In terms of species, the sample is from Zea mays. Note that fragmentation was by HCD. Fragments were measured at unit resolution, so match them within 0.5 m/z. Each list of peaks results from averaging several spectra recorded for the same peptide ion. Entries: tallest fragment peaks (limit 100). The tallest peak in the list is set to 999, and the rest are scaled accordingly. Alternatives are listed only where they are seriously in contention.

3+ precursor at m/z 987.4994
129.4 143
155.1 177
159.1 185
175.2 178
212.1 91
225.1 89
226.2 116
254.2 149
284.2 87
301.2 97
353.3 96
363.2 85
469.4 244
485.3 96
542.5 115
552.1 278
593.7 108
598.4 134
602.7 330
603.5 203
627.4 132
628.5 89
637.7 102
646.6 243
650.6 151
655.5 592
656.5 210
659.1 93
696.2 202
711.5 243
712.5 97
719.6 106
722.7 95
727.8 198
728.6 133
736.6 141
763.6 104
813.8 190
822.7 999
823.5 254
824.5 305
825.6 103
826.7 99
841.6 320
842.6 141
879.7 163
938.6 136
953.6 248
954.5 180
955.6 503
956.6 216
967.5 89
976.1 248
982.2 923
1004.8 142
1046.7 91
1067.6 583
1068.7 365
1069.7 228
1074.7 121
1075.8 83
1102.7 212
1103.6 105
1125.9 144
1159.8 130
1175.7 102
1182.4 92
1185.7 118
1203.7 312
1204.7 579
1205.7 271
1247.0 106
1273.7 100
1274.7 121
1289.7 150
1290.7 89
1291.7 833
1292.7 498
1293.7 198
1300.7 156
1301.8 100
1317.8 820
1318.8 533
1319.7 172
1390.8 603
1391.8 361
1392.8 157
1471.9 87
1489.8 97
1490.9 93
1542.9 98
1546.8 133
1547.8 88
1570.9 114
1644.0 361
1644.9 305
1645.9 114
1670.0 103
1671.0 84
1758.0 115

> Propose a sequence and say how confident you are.
RNLTGIWNFTNPGVVSHNEILEMYR
Est. probability: 99%
Alternative assignments: none

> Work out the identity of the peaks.
ion	m/z
Imm-W	159.1
y1+	175.2
y3+	469.4
b4+	485.3
b5+	542.5
b9++	552.1
y4+	598.4
b10++	602.7
y10++	646.6
b6+	655.5
b6+ iso1	656.5
y11++	696.2
y5+	711.5
y5+ iso1	712.5
b13++ or y12-H2O++	736.6
y14++	822.7
y6+	824.5
y6+ iso1	825.6
b7+	841.6
b7+ iso1	842.6
y15++	879.7
b8-NH3+ or b17-H2O++	938.6
y7+	953.6
y7+ iso1	954.5
b8+	955.6
b8+ iso1	956.6
b18++	1004.8
y8+	1067.6
y8+ iso1	1068.7
a9+	1074.7
b9+	1102.7
b9+ iso1	1103.6
b20++	1125.9
a10+	1175.7
b21++	1182.4
b10-H2O+	1185.7
b10+	1203.7
y9+	1204.7
y9+ iso1	1205.7
b22++	1247.0
y10-H2O+	1273.7
y10-NH3+	1274.7
y10+	1291.7
y10+ iso1	1292.7
b11+	1317.8
b11+ iso1	1318.8
y11+	1390.8
y11+ iso1	1391.8
b13+	1471.9
y12+	1489.8
y12+ iso1	1490.9
y13+	1546.8
y13+ iso1	1547.8
b14+	1570.9
y14+	1644.0
y14+ iso1	1644.9
b15+	1670.0
b15+ iso1	1671.0
y15+	1758.0

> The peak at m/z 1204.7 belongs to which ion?
m/z 1204.7: y9+, the last 9 residues (HNEILEMYR), charge 1+.

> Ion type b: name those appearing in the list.
b4, b5, b6, b7, b8, b9, b10, b11, b13, b14, b15, b18, b20, b21 and b22.